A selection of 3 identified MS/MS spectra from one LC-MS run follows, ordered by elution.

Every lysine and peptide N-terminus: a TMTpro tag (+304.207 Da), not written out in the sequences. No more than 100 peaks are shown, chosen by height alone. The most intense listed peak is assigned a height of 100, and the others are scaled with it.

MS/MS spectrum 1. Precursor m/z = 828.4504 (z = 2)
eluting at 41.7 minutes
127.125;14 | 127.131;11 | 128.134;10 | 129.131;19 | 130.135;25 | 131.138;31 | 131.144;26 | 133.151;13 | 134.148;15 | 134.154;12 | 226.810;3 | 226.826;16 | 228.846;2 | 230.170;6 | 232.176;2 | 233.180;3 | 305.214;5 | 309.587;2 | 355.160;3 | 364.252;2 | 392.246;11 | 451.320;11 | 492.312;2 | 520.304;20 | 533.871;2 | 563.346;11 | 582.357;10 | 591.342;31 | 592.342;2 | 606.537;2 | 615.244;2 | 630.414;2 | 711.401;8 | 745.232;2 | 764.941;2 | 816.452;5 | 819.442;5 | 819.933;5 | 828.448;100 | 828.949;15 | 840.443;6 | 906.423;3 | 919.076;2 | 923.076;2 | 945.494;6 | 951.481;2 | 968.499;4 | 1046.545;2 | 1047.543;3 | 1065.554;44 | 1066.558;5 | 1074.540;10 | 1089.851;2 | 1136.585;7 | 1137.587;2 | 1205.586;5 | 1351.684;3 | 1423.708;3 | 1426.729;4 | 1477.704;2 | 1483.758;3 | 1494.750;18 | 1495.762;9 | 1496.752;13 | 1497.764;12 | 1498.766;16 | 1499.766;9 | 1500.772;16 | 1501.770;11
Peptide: SQAPQEEMK (confident, 99%)
Labelled peaks:
  451.320 y1
  582.357 y2
  711.401 y3
  840.443 y4
  968.499 y5
  1065.554 y6
  1136.585 y7
  392.246 b1
  520.304 b2
  591.342 b3
  816.452 b5
  945.494 b6
  1074.540 b7
  1205.586 b8
  951.481 y5-NH3
  1047.543 y6-H2O
  364.252 a1
  492.312 a2
  563.346 a3
  1046.545 a7
  819.442 p-H2O++
  819.933 p-NH3++
  828.448 p++
  355.160 PQE internal
  615.244 PQEEM internal
  305.214 whole tag
  127.125 reporter
  127.131 reporter
  128.134 reporter
  129.131 reporter
  130.135 reporter
  131.138 reporter
  131.144 reporter
  133.151 reporter
  134.148 reporter
  134.154 reporter
  592.342 b3 isotope
  828.949 p++ isotope
  1066.558 y6 isotope
  1137.587 y7 isotope

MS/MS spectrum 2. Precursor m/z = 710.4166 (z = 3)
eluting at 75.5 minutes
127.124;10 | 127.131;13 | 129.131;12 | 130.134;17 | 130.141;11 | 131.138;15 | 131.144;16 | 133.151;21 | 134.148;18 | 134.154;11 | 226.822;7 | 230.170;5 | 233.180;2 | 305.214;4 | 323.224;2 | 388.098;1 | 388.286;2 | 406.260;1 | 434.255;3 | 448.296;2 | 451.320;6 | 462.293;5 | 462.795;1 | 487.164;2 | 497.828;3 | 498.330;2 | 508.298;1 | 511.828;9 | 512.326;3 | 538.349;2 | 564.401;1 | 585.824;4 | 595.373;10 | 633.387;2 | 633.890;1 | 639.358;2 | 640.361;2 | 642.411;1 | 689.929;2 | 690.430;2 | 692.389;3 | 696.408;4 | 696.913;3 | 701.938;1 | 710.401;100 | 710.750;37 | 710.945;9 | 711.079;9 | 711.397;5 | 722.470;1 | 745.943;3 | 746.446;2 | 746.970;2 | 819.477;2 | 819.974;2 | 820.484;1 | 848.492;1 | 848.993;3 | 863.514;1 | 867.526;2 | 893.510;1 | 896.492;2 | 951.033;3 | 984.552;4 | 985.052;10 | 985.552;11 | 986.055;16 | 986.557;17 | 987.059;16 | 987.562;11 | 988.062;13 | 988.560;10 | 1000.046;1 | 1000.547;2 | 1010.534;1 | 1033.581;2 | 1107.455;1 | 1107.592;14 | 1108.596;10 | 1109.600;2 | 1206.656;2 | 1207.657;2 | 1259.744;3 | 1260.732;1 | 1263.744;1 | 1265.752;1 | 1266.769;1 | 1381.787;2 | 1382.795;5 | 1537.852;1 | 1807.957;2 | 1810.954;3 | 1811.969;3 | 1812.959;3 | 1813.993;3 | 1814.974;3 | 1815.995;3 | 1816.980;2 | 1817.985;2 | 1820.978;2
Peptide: EGKVPNSAVFFLGR (confident, 99%)
Labelled peaks:
  639.358 y5
  896.492 y8
  1010.534 y9
  1107.592 y10
  1206.656 y11
  848.492 y13++
  434.255 b1
  462.293 b3++
  511.828 b4++
  696.408 b8++
  745.943 b9++
  819.477 b10++
  406.260 a1
  305.214 whole tag
  127.124 reporter
  127.131 reporter
  129.131 reporter
  130.134 reporter
  130.141 reporter
  131.138 reporter
  131.144 reporter
  133.151 reporter
  134.148 reporter
  134.154 reporter
  462.795 b3++ isotope
  512.326 b4++ isotope
  640.361 y5 isotope
  696.913 b8++ isotope
  746.446 b9++ isotope
  819.974 b10++ isotope
  1108.596 y10 isotope
  1109.600 y10 2nd isotope
  1207.657 y11 isotope

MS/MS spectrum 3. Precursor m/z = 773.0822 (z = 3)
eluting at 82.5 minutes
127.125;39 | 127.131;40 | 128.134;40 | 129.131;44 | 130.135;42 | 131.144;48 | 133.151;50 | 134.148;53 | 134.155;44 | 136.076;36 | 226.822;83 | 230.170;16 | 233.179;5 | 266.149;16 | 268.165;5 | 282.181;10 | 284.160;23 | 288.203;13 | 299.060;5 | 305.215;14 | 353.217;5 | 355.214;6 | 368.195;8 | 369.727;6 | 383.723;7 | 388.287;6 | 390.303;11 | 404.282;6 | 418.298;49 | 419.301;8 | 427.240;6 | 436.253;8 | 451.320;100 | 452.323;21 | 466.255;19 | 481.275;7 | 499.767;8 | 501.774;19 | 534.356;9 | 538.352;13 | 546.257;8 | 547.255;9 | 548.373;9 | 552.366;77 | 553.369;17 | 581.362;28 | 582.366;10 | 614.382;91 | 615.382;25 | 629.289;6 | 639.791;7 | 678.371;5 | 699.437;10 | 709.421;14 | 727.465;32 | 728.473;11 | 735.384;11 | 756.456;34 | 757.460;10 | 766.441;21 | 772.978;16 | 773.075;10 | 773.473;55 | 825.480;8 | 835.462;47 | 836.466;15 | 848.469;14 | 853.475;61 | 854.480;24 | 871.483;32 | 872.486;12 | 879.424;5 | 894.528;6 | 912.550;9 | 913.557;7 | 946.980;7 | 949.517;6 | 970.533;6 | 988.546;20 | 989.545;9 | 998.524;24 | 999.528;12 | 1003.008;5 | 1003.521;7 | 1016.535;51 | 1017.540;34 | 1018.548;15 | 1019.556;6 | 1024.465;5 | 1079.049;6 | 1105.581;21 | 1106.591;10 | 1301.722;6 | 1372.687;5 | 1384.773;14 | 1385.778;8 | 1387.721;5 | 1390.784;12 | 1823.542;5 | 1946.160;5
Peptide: IYQGSYPVSFDGFTK (confident, 99%)
Labelled peaks:
  451.320 y1
  552.366 y2
  699.437 y3
  756.456 y4
  871.483 y5
  1105.581 y7
  418.298 b1
  581.362 b2
  709.421 b3
  766.441 b4
  853.475 b5
  1016.535 b6
  534.356 y2-H2O
  369.727 y4-H2O++
  427.240 y5-H2O++
  835.462 b5-H2O
  998.524 b6-H2O
  390.303 a1
  825.480 a5
  988.546 a6
  266.149 PVS-H2O internal
  284.160 PVS internal
  546.257 PVSFD internal
  136.076 immonium Y
  305.215 whole tag
  127.125 reporter
  127.131 reporter
  128.134 reporter
  129.131 reporter
  130.135 reporter
  131.144 reporter
  133.151 reporter
  134.148 reporter
  134.155 reporter
  419.301 b1 isotope
  452.323 y1 isotope
  553.369 y2 isotope
  582.366 b2 isotope
  757.460 y4 isotope
  836.466 b5-H2O isotope
  854.480 b5 isotope
  872.486 y5 isotope
  989.545 a6 isotope
  999.528 b6-H2O isotope
  1017.540 b6 isotope
  1018.548 b6 2nd isotope
  1019.556 b6 3rd isotope
  1106.591 y7 isotope

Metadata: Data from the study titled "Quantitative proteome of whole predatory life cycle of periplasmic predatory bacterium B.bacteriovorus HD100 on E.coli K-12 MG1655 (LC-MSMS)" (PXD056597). organism=Bdellovibrio bacteriovorus HD100. Recorded for this sample: strain: HD100 and K-12 MG1655; material: cell pellet; genotype: wild type; medium: Ca/HEPES buffer. The peptides come from proteins digested with trypsin. Data acquired on Orbitrap Fusion Lumos.